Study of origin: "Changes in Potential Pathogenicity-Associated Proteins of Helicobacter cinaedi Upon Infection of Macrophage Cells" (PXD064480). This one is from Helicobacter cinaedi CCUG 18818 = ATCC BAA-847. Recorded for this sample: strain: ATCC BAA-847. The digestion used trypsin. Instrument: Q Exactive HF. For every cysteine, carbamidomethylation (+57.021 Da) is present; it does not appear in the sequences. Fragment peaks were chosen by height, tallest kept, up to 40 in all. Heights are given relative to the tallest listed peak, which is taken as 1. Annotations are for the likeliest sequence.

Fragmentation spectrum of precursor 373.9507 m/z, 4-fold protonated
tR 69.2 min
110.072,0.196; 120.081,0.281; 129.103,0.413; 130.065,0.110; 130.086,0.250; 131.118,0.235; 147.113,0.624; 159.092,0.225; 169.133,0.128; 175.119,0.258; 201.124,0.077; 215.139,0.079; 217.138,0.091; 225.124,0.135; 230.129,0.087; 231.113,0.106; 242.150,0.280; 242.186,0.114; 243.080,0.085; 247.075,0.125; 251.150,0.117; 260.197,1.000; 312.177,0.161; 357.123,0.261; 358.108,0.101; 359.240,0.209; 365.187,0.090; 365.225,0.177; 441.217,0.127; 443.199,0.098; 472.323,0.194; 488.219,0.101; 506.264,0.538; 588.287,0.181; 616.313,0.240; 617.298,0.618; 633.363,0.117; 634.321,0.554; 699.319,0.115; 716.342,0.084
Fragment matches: y1 = 175.119; y2 = 312.177; y3 = 441.217; y4 = 588.287; y5 = 716.342; y5-NH3 = 699.319; y6-NH3++ = 443.199; imm. H = 110.072; imm. F = 120.081; imm. W = 159.092
Match: IIHNLWQFEHR 0.99
Modifications: none
Monoisotopic mass: 1491.7735 Da
Share of listed intensity explained: 19%
Backbone bonds with an ion: 5 of 10
Source protein: RmuC domain protein (HCBAA847_1154, A0AAI8MMS1)
Neutral mass: 1491.774 Da